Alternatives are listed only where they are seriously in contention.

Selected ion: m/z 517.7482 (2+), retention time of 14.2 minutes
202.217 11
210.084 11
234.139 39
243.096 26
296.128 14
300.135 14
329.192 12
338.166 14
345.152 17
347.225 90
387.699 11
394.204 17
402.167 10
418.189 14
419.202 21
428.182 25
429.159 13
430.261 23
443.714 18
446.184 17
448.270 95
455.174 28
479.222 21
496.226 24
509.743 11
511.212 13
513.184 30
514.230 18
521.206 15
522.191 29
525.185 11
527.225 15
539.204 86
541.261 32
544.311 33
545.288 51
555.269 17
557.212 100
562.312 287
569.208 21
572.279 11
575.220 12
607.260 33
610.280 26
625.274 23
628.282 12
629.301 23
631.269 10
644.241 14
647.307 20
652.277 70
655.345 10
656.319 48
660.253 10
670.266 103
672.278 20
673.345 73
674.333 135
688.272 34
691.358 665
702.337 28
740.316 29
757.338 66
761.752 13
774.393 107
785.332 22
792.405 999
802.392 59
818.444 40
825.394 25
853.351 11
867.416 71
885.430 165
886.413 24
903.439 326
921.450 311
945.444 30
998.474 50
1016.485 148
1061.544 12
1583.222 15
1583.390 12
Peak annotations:
234.139	y2 +SK
347.225	y3 +L
448.270	y4 +T
562.312	y5 +N
691.358	y6 +E
792.405	y7 +T
921.450	y8 +E
243.096	b2 +(ac)-AE
688.272	b6
430.261	y4-H2O
544.311	y5-H2O
545.288	y5-NH3
673.345	y6-H2O
674.333	y6-NH3
774.393	y7-H2O
387.699	y7-H2O++
903.439	y8-H2O
455.174	b4-H2O
569.208	b5-H2O
670.266	b6-H2O
446.184	int TENT
Assignment: (ac)-AETENTLSK (confidence 99%)
Modifications: acetylation on the N-terminus; Error: -10.5 ppm; Backbone bonds with an ion: 7 of 8; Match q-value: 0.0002; Protein match: DUF6699 domain-containing protein (PDIGIT_LOCUS108, A0A9W4XCT3); Position in protein: 2-10; Taxon: Periconia digitata; Order not fixed by the main ion series: S8-K9

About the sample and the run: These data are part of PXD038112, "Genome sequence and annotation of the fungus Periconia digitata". The sample was taken from Periconia digitata. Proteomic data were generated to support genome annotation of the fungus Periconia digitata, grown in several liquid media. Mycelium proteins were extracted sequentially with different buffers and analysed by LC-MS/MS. Conditions of this sample: strain: Y3 (CNCM I-4278); material: mycelium. The protease here was trypsin. MS instrument: timsTOF Pro.